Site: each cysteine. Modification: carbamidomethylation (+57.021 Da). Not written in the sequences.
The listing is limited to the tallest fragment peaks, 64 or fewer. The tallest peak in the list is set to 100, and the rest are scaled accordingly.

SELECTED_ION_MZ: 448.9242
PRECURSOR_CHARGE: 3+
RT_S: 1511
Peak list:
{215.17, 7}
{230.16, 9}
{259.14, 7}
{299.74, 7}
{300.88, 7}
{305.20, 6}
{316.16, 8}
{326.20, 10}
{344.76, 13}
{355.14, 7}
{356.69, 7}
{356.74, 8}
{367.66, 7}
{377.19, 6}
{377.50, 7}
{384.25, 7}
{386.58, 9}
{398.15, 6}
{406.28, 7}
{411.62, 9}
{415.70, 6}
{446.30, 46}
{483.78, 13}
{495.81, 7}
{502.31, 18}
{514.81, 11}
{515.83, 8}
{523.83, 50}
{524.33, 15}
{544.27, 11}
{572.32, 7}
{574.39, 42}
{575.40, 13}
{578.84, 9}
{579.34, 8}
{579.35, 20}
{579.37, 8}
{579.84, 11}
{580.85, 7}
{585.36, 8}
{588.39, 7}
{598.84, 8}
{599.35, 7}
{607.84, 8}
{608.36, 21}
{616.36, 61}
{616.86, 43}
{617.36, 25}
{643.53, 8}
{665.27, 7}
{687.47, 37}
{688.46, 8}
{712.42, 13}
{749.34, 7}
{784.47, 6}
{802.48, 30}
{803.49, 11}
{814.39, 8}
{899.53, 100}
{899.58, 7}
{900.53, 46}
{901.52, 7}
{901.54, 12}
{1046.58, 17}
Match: LGQFPDIKSRIA (very high)
Modifications: none
Chemical formula: C61H101N17O17
Calculated monoisotopic mass: 1343.7561 Da
Matched intensity: 48%
Taxon: Homo sapiens
Specificity: one end was not made by the enzyme
Residues the ladder does not order: G2-Q3, F4-P5, K8-A12
Labelled peaks: y8 or b8 at 899.53; y11++ at 616.36; y9++ at 523.83; y4 or b4 at 446.30; y5 at 574.39; y6 at 687.47; y7 at 802.48; y9 at 1046.58; y5 isotope at 575.40; y9-H2O++ at 514.81; y7 isotope at 803.49; y6+++ at 230.16; y11+++ at 411.62; y10-H2O++ at 578.84; y6 isotope at 688.46; b7-H2O++ at 377.19; y7-H2O at 784.47

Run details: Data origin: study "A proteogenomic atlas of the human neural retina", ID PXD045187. Material from Homo sapiens was analysed. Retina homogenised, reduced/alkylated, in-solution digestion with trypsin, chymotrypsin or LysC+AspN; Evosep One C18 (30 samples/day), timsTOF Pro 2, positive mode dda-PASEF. Experimental condition: material: neural retina; clinical group: healthy (no visual impairment). Digestion was done with chymotrypsin. MS instrument: timsTOF Pro 2. Expect fragment mass errors of up to 0.5 m/z.